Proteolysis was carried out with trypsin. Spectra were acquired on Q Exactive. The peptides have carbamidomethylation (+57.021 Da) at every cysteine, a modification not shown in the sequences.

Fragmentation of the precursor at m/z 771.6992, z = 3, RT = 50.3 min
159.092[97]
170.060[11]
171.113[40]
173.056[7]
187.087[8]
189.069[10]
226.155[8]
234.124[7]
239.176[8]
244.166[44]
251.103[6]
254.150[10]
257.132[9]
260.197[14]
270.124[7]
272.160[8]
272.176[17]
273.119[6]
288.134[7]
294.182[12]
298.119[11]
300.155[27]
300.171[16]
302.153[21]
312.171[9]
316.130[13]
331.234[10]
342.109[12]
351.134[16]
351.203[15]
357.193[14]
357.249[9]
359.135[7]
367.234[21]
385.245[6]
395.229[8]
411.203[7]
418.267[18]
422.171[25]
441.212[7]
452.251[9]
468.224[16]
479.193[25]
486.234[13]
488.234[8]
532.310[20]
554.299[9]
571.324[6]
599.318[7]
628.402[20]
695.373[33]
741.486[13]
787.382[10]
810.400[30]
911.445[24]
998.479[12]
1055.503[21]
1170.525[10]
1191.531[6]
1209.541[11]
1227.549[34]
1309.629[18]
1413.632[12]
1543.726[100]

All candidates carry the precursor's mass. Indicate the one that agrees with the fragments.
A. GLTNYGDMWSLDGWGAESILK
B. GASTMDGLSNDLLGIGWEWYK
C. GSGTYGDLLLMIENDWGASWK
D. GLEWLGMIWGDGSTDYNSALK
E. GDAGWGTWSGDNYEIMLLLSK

Answer: D
b and y ion matches: 4 for A, 0 for B, 0 for C, 17 for D and 1 for E.

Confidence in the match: very high
Ion assignments: imm W at 159.092 | b2 at 171.113 | y12 at 1227.549 | y6 at 695.373 | y7 at 810.400 | b3 at 300.155 | y8 at 911.445 | int(LGM) at 302.153 | y10 at 1055.503 | y5 at 532.310 | y4 at 418.267 | int(WL-CO) at 272.176 | b4-H2O at 468.224 | int(WL) at 300.171 | y2 at 260.197 | int(WLG) at 357.193 | int(EW) at 316.130 | b4 at 486.234 | y13 at 1413.632 | y9 at 998.479 | y12-H2O at 1209.541 | int(EW-H2O) at 298.119 | y11 at 1170.525 | b7 at 787.382 | int(GM) at 189.069 | y3 at 331.234 | a3 at 272.160 | int(WLGM) at 488.234 | b5 at 599.318 | int(GD) at 173.056 | int(WGD) at 359.135 | int(EW-CO) at 288.134 | a5 at 571.324 | int(NSA) at 273.119